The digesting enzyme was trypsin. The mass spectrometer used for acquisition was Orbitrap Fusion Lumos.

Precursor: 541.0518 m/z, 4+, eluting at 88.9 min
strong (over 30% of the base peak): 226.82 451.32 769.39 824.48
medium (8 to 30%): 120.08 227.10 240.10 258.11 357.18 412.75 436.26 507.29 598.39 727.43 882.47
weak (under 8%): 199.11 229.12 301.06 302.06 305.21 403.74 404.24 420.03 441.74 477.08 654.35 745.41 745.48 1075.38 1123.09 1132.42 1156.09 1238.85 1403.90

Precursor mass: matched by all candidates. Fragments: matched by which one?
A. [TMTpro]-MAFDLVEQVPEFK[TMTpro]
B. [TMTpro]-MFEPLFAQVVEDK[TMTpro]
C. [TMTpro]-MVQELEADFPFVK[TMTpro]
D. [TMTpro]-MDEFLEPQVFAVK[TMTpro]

A
Looking at matched b and y ions, we get 10 for A, 2 for B, 2 for C and 2 for D.

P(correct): 99%
Matched peaks: 769.39 is b4, 824.48 is y4, 451.32 is y1, 507.29 is b2, 598.39 is y2, 882.47 is b5, 120.08 is immonium F, 436.26 is b1, 357.18 is int VEQ, 412.75 is y4^2, 240.10 is int EQ-H2O, 227.10 is int PE, 727.43 is y3, 258.11 is int EQ, 229.12 is int DL, 654.35 is b3, 199.11 is int PE-CO, 305.21 is tag ion, 403.74 is y4-H2O^2, 745.41 is y10-H2O^2